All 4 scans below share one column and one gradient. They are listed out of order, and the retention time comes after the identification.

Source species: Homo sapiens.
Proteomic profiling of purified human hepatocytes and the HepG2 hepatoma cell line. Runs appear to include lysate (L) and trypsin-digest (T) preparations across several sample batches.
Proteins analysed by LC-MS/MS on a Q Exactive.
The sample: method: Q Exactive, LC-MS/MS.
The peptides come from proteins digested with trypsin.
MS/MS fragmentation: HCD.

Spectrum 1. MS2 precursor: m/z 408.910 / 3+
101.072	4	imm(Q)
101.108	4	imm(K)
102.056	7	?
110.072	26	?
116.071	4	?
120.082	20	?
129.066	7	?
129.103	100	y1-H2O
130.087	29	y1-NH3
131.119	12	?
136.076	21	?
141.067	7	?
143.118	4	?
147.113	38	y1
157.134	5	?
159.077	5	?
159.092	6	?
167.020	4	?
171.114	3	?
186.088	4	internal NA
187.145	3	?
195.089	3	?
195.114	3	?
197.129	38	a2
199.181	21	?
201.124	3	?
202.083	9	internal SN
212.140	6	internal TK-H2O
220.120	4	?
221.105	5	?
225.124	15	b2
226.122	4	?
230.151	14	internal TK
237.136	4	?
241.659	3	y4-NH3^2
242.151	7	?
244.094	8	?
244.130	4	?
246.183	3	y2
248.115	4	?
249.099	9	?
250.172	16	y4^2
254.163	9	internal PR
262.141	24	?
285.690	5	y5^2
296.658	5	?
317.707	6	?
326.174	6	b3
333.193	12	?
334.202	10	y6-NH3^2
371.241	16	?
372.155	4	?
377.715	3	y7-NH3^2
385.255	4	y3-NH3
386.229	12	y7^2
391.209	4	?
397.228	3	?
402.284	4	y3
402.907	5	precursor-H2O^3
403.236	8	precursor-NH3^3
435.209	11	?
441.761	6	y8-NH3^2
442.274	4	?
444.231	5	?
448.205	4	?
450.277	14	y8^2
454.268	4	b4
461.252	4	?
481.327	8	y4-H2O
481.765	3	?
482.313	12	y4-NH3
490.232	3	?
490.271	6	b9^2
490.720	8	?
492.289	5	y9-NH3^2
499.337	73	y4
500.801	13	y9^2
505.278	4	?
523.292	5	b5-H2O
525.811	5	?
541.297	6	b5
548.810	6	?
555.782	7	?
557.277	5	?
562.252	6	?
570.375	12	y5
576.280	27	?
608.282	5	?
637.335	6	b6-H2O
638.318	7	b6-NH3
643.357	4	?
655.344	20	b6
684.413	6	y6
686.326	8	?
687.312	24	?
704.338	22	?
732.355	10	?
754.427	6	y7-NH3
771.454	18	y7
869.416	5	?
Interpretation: [Gln->pyro-Glu]-QLTKSNAPRVK
Probability correct: 99%
Recorded at 38.3 min

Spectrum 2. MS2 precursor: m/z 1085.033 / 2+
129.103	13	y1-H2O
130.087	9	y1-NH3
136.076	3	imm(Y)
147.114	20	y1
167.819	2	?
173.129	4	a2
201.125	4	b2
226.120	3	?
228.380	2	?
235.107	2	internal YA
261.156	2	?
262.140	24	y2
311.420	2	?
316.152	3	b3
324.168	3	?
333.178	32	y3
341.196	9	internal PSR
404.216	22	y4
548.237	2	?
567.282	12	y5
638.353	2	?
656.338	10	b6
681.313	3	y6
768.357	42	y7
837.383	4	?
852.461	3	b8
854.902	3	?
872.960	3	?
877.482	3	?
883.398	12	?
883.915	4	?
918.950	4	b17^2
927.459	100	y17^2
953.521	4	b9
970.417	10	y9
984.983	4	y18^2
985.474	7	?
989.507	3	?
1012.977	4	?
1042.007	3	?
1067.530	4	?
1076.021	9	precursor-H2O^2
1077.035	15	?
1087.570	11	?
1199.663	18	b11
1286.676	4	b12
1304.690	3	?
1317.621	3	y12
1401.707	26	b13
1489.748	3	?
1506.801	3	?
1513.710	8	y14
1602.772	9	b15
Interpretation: SLDPSRPVTFVSN[Deamidated]SNYAADK
Probability correct: 99%
Recorded at 107.1 min

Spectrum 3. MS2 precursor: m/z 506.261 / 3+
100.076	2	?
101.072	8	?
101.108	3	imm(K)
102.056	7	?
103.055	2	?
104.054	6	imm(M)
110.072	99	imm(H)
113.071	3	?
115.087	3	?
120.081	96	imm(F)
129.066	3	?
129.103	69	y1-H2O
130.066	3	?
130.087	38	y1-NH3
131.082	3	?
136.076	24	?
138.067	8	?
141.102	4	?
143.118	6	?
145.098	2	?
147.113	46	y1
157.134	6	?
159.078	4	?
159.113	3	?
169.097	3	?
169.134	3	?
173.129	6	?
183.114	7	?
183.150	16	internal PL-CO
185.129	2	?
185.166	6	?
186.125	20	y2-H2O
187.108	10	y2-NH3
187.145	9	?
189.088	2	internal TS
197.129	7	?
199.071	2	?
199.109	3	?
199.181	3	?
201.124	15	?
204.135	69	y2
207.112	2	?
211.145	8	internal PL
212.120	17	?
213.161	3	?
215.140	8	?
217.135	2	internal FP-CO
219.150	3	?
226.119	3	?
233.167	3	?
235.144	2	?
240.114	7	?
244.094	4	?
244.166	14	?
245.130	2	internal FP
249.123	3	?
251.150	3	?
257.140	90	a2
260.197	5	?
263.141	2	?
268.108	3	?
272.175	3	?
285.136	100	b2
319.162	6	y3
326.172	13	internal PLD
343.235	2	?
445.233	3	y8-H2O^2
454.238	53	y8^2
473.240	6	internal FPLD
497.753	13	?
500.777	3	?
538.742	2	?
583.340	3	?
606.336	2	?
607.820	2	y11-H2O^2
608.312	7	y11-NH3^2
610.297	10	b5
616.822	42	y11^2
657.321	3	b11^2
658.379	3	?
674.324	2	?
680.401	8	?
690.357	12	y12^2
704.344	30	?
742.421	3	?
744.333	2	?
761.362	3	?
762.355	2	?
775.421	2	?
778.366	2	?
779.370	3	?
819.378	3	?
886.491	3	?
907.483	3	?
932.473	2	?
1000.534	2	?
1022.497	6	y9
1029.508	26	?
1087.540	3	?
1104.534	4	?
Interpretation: HFPLDLRTSMDGK
Probability correct: 99%
Recorded at 98.3 min

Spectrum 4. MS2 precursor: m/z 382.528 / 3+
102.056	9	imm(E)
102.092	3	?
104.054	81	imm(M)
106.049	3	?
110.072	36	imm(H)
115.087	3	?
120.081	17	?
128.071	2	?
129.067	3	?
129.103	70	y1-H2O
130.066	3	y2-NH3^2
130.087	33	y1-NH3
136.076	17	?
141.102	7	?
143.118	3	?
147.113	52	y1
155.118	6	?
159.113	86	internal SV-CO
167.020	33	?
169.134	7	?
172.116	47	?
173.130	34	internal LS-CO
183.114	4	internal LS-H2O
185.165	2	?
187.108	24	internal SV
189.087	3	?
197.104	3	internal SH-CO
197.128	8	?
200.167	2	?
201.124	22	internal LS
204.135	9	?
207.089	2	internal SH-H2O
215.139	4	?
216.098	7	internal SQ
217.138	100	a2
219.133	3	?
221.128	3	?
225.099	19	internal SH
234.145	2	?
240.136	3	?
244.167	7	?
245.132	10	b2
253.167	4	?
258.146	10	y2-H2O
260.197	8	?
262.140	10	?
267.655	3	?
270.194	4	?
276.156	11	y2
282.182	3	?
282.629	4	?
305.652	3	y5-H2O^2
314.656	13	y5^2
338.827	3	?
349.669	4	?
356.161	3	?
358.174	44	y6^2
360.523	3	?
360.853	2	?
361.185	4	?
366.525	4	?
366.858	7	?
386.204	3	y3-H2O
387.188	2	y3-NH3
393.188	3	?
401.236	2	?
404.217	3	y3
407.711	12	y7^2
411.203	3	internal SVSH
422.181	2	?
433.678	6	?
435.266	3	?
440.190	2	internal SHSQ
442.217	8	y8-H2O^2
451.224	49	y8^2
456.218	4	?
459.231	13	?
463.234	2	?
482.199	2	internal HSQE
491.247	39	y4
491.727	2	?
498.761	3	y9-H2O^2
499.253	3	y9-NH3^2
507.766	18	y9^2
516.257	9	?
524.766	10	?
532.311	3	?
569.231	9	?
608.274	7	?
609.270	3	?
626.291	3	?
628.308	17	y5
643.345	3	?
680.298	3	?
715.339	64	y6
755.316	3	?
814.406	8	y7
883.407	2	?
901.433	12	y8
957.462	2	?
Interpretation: MLSVSHSQEK
Probability correct: 99%
Recorded at 27.2 min